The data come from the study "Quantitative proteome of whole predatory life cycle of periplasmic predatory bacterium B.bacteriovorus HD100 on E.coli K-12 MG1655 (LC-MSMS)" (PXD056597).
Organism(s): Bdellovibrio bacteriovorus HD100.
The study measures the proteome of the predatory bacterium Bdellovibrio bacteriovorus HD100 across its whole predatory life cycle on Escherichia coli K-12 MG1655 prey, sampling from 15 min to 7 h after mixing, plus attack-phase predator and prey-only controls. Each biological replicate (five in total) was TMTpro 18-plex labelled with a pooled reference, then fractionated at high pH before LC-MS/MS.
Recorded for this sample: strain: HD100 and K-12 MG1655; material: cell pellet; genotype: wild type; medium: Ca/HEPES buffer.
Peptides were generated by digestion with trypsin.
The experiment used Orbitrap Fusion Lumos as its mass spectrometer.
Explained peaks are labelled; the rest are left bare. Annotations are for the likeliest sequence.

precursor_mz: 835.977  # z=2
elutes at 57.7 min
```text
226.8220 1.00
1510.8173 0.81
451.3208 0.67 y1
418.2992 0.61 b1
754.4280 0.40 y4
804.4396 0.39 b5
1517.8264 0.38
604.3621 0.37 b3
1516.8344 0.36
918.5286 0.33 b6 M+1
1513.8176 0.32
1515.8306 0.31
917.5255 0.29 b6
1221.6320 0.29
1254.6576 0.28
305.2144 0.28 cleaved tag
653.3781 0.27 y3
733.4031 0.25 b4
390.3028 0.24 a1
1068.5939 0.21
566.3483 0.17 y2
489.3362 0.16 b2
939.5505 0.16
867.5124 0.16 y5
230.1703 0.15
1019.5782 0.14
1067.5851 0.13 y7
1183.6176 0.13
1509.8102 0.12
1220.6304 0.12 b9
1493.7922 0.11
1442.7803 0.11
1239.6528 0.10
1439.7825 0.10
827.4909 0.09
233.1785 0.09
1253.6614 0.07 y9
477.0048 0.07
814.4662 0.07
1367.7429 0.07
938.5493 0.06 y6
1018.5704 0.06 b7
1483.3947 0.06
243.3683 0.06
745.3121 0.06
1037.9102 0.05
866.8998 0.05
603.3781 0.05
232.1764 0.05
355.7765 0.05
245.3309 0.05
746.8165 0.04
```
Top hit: [TMTpro]-IADEAITSDK[TMTpro]
Estimated probability: 99%
Modified residues: a TMTpro tag on the N-terminus and a TMTpro tag on K10 | Chemical formula: C60[13C]14H125N13[15N]4O25 | Calculated monoisotopic mass: 1669.9384 Da | Residues whose order the peaks leave open: none